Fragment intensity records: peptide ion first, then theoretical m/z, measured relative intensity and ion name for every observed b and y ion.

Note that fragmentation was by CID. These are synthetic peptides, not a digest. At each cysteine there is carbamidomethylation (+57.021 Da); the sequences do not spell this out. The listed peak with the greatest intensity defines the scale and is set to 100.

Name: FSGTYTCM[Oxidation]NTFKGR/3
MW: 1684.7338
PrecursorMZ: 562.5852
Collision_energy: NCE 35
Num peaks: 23
175.119 1 y1
232.140 1 y2
235.108 10 b2
254.156 1 y4²⁺
292.129 1 b3
360.235 2 y3
361.701 1 y6²⁺
393.177 4 b4
435.219 3 y7²⁺
515.234 5 y8²⁺
565.758 1 y9²⁺
608.352 1 y5
647.289 31 y10²⁺
657.288 2 b6
697.813 8 y11²⁺
726.324 100 y12²⁺
727.808 12 b12²⁺
756.318 3 b13²⁺
769.840 32 y13²⁺
817.319 1 b7
869.430 1 y7
964.354 1 b8
1078.397 1 b9

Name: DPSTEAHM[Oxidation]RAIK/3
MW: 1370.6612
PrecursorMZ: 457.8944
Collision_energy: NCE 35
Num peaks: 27
147.113 1 y1
213.087 12 b2
244.171 1 y4²⁺
260.197 1 y2
300.119 4 b3
317.689 1 y5²⁺
331.234 1 y3
369.656 1 b7²⁺
386.218 3 y6²⁺
401.167 1 b4
421.737 7 y7²⁺
486.258 10 y8²⁺
487.335 2 y4
521.225 1 b9²⁺
530.209 1 b5
536.782 20 y9²⁺
556.743 2 b10²⁺
580.298 100 y10²⁺
601.246 1 b6
613.285 5 b11²⁺
628.824 8 y11²⁺
634.370 1 y5
738.305 1 b7
771.429 1 y6
842.466 1 y7
885.341 1 b8
1041.442 1 b9

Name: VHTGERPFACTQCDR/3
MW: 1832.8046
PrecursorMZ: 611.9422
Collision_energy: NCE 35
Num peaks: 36
175.119 1 y1
198.106 1 b4²⁺
225.592 1 y3²⁺
237.135 21 b2
290.146 1 y2
338.182 3 b3
340.677 1 b6²⁺
389.204 1 b7²⁺
395.204 1 b4
420.160 1 y6²⁺
450.177 1 y3
462.738 1 b8²⁺
498.257 1 b9²⁺
524.246 1 b5
529.213 1 y8²⁺
578.235 2 y4
578.272 2 b10²⁺
628.796 1 b11²⁺
655.790 2 y10²⁺
679.283 2 y5
680.347 1 b6
692.825 1 b12²⁺
748.822 39 y12²⁺
772.840 1 b13²⁺
777.400 1 b7
799.346 100 y13²⁺
830.354 3 b14²⁺
839.313 1 y6
867.875 1 y14²⁺
910.351 1 y7
924.469 1 b8
995.506 1 b9
1154.472 1 y9
1155.536 1 b10
1439.615 1 y11
1544.673 1 b13

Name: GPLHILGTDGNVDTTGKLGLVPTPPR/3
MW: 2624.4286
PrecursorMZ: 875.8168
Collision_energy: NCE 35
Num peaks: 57
268.166 1 b3
272.172 1 y2
284.166 3 y5²⁺
316.200 2 b6²⁺
369.224 6 y3
390.242 3 y7²⁺
395.235 1 b8²⁺
405.224 8 b4
470.272 7 y4
475.295 2 y9²⁺
481.259 2 b10²⁺
518.309 28 b5
538.280 4 b11²⁺
539.343 5 y10²⁺
567.325 33 y5
618.377 2 y12²⁺
631.393 32 b6
645.328 7 b13²⁺
666.393 19 y6
668.901 12 y13²⁺
688.414 13 b7
726.414 11 y14²⁺
746.376 11 b15²⁺
775.949 9 y15²⁺
779.477 12 y7
789.462 12 b8
836.499 36 y8
861.481 37 y17²⁺
895.476 14 b18²⁺
904.489 13 b9
918.994 5 y18²⁺
923.987 6 b19²⁺
949.583 19 y9
961.510 3 b10
969.518 10 y19²⁺
980.529 15 b20²⁺
998.029 77 y20²⁺
1030.063 14 b21²⁺
1054.571 100 y21²⁺
1075.553 8 b11
1077.678 10 y10
1078.589 5 b22²⁺
1111.113 17 y22²⁺
1134.699 8 y11
1174.621 9 b12
1177.639 5 b24²⁺
1235.747 4 y12
1236.184 4 y24²⁺
1284.711 2 y25²⁺
1289.648 9 b13
1336.795 3 y13
1390.696 3 b14
1451.822 2 y14
1491.744 1 b15
1548.765 3 b16
1550.890 2 y15
1676.860 1 b17

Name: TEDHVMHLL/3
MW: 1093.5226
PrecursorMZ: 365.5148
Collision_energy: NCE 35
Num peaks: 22
132.102 46 y1
231.098 12 b2
242.095 16 b4²⁺
245.186 17 y2
257.146 4 y4²⁺
291.630 24 b5²⁺
306.681 16 y5²⁺
346.124 6 b3
357.150 67 b6²⁺
375.210 12 y6²⁺
382.245 5 y3
425.679 49 b7²⁺
432.723 72 y7²⁺
482.221 100 b8²⁺
483.183 25 b4
497.245 76 y8²⁺
513.285 9 y4
582.252 6 b5
612.354 6 y5
713.292 2 b6
749.413 1 y6
850.351 3 b7

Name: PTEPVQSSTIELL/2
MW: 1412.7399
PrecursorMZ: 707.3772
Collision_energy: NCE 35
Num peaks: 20
199.108 1 b2
245.186 19 y2
328.150 15 b3
374.229 23 y3
425.203 2 b4
487.313 14 y4
524.271 41 b5
588.360 20 y5
652.330 89 b6
675.392 34 y6
739.362 19 b7
762.424 38 y7
826.394 23 b8
890.483 25 y8
927.442 13 b9
989.551 1 y9
1040.526 40 b10
1086.604 13 y10
1169.568 100 b11
1282.652 7 b12

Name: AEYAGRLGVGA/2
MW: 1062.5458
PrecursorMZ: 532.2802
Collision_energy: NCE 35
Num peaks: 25
201.087 15 b2
246.145 4 y3
303.166 4 y4
315.190 1 y7²⁺
350.709 1 y8²⁺
364.150 21 b3
381.201 1 b7²⁺
409.711 1 b8²⁺
416.250 10 y5
432.240 100 y9²⁺
435.187 18 b4
459.246 32 b9²⁺
487.756 23 b10²⁺
492.209 2 b5
496.762 4 y10²⁺
572.352 4 y6
629.373 57 y7
648.310 12 b6
700.410 41 y8
761.394 10 b7
818.416 10 b8
863.473 40 y9
917.484 27 b9
974.505 1 b10
992.516 1 y10